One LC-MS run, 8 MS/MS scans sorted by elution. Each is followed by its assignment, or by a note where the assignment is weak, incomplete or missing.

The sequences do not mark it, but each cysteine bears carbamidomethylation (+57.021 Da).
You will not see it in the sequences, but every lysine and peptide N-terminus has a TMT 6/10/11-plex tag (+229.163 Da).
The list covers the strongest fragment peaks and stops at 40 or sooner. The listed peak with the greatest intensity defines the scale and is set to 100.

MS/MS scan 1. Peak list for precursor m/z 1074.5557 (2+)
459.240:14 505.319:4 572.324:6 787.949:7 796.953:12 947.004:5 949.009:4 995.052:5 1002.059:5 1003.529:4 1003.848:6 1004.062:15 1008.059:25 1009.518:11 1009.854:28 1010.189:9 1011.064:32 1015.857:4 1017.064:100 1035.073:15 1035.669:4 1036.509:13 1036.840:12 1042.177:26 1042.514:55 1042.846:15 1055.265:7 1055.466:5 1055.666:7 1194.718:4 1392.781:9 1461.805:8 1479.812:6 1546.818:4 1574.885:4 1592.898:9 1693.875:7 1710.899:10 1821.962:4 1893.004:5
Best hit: NDIS(ph)SETTKEEK
Confidence: about even, 50%
Close rivals: NDISS(ph)ETTKEEK (less likely, 25%); NDISSET(ph)TKEEK (less likely, 5%); NDISSETT(ph)KEEK (less likely, 5%)
Species: Plasmodium falciparum
Peaks accounted for (first sequence): 459.240 is b2; 505.319 is y2; 572.324 is b3; 1392.781 is y8-NH3

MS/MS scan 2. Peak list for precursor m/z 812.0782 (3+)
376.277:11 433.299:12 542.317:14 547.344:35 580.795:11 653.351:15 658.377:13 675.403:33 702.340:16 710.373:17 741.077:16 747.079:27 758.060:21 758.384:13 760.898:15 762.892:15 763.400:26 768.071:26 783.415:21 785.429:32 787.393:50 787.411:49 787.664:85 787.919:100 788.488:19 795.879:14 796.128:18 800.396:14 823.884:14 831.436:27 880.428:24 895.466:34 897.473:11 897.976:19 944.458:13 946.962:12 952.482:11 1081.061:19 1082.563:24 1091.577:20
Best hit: S(ph)NKYENENEIQNGK
Confidence: almost certain, 99%
Molecular formula: C92[13C]12H168N24[15N]3O37P; Bonds covered: 7 of 13; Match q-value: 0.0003; Species: Plasmodium falciparum
Peaks accounted for: 376.277 is y1; 433.299 is y2; 547.344 is y3; 580.795 is b5++; 653.351 is b7-H3PO4++; 658.377 is y4-NH3; 675.403 is y4; 702.340 is b7++; 710.373 is b8-H3PO4++; 788.488 is y5; 823.884 is b9++; 831.436 is b10-H3PO4++; 880.428 is b10++; 895.466 is b11-H3PO4++; 944.458 is b11++; 952.482 is b12-H3PO4++

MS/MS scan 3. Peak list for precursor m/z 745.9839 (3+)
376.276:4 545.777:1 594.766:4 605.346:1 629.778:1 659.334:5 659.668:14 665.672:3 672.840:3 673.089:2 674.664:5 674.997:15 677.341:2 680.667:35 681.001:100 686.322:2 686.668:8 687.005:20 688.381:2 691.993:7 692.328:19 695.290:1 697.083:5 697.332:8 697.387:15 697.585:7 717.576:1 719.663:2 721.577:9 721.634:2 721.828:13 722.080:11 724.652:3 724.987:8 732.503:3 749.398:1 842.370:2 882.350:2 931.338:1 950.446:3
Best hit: MRYS(ph)GFHS(ph)M(ox)ENDK
Confidence: highly likely, 90%
Molecular formula: C83[13C]8H142N22[15N]2O33P2S2; Bonds covered: 4 of 12; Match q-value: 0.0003; Species: Plasmodium falciparum
Peaks accounted for: 376.276 is y1; 545.777 is b7-H3PO4++; 594.766 is b7++; 605.346 is y3; 695.290 is y9++; 724.652 is prec-CH4SO+++; 724.987 is prec-CH4SO+++ isotope; 749.398 is b4-H3PO4; 950.446 is y6-H3PO4

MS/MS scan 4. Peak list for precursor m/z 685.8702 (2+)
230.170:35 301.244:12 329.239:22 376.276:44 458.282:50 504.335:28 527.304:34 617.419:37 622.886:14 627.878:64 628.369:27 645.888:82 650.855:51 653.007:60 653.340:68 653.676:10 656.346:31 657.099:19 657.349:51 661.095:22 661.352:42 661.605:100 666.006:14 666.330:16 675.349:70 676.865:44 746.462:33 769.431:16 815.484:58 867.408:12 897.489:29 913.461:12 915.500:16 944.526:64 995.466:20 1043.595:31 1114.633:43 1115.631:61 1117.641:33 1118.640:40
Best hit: VES(ph)ELQK
Confidence: almost certain, 99%
Molecular formula: C51[13C]8H102N11[15N]2O21P; Bonds covered: 6 of 6; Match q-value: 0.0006; Species: Plasmodium falciparum
Peaks accounted for: 230.170 is intact tag; 301.244 is a1; 329.239 is b1; 376.276 is y1; 458.282 is b2; 504.335 is y2; 527.304 is b3-H3PO4; 617.419 is y3; 656.346 is b4-H3PO4; 676.865 is prec-H2O++; 746.462 is y4; 769.431 is b5-H3PO4; 815.484 is y5-H3PO4; 867.408 is b5; 897.489 is b6-H3PO4; 913.461 is y5; 944.526 is y6-H3PO4; 995.466 is b6

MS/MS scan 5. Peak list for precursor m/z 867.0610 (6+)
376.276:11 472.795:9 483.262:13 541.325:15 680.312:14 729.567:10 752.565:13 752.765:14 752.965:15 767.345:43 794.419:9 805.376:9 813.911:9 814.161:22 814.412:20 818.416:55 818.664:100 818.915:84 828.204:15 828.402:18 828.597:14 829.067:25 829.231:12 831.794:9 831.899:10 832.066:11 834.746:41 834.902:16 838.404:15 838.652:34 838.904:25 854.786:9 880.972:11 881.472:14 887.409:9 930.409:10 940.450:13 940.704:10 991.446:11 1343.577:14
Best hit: DKIEHHNDVVDQGEHVQHEETSDKNS(ph)PS(ph)NNYSNYNNR
Confidence: less likely, 30%
Close rivals: DKIEHHNDVVDQGEHVQHEETS(ph)DKNS(ph)PSNNYSNYNNR (less likely, 10%); DKIEHHNDVVDQGEHVQHEETS(ph)DKNSPS(ph)NNYSNYNNR (less likely, 10%); none of these (about even, 50%)
Peaks accounted for (first sequence): 472.795 is b4++; 483.262 is b8+++; 541.325 is b5++; 680.312 is y5; 767.345 is y6; 880.972 is b11++; 881.472 is b11++ isotope; 930.409 is y7

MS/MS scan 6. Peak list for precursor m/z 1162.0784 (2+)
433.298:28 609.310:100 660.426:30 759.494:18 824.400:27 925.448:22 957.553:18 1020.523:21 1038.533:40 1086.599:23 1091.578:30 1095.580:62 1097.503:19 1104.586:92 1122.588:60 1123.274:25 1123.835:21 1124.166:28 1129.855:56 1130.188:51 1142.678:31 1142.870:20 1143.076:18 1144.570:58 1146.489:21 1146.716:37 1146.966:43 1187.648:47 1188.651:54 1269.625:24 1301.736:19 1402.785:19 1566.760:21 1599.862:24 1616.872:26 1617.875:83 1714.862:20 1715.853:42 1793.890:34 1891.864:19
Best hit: TYDTNTITES(ph)EVNIGK
Confidence: highly likely, 95%
Molecular formula: C91[13C]8H162N21[15N]2O38P; Bonds covered: 7 of 15; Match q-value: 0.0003; Species: Plasmodium falciparum
Peaks accounted for: 433.298 is y2; 609.310 is b3; 660.426 is y4; 759.494 is y5; 824.400 is b5; 925.448 is b6; 957.553 is y7-H3PO4; 1020.523 is b7-H2O; 1038.533 is b7; 1086.599 is y8-H3PO4; 1187.648 is y9-H3PO4; 1188.651 is y9-H3PO4 isotope; 1616.872 is y13-H3PO4; 1714.862 is y13

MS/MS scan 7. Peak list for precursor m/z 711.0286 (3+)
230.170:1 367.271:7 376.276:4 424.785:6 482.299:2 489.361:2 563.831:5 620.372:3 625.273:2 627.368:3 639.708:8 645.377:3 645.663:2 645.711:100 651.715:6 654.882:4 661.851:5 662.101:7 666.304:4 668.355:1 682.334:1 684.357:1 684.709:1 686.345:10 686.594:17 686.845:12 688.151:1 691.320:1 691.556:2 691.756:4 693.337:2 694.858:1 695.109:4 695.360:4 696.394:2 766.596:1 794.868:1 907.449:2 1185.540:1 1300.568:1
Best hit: S(ph)NITS(ph)IYDDKK
Confidence: about even, 60%
Close rivals: SNIT(ph)S(ph)IYDDKK (about even, 40%)
Species: Plasmodium falciparum
Peaks accounted for (first sequence): 230.170 is intact tag; 367.271 is y2++; 376.276 is y1; 424.785 is y3++; 482.299 is y4++; 563.831 is y5++; 620.372 is y6++; 627.368 is b4-H3PO4; 654.882 is y7-H3PO4++; 695.360 is y7-NH3++; 907.449 is b6-H3PO4; 1185.540 is b8-H3PO4; 1300.568 is b9-H3PO4

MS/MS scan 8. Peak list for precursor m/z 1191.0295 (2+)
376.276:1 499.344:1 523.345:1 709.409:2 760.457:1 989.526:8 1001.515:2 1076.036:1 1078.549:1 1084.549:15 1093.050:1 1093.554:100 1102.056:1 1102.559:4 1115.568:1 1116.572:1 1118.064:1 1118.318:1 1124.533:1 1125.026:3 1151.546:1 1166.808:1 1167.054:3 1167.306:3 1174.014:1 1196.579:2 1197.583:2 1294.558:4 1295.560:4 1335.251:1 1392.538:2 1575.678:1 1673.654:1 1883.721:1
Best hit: GIVNFNDGS(ph)S(ph)YEGEFK
Confidence: highly likely, 90%
Molecular formula: C94[13C]8H153N21[15N]2O38P2; Bonds covered: 7 of 15; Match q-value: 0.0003; Species: Plasmodium falciparum
Peaks accounted for: 376.276 is y1; 499.344 is b3; 523.345 is y2; 709.409 is y4; 760.457 is b5; 989.526 is b7; 1001.515 is y6; 1115.568 is b9-H3PO4; 1116.572 is b9-H3PO4 isotope; 1294.558 is y9-H3PO4; 1295.560 is y9-H3PO4 isotope; 1392.538 is y9

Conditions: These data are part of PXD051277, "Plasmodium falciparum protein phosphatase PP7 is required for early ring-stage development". This one is from Plasmodium falciparum 3D7. The study examines the role of the calcium-dependent phosphatase PP7 in asexual blood-stage Plasmodium falciparum using a rapamycin-inducible DiCre gene disruption line. Schizonts from vehicle (DMSO) and rapamycin-treated PP7-HA:loxP parasites (five replicates each) were pooled into one TMT10plex set for phosphoproteomics, so each run mixes both conditions. Recorded for this sample: strain: 3D7 DiCre PP7-HA:loxP; material: schizonts (saponin-lysed parasite pellet); medium: RPMI 1640 with Albumax II in human erythrocytes; extract: SMOAC phosphopeptide enrichment, basic reversed-phase fractionation; tmt channels: vehicle (DMSO) vs rapamycin-induced PP7 disruption, 5 each; fraction: fraction 4. Protease for the digest: trypsin. Data were collected with CID fragmentation on Orbitrap Eclipse.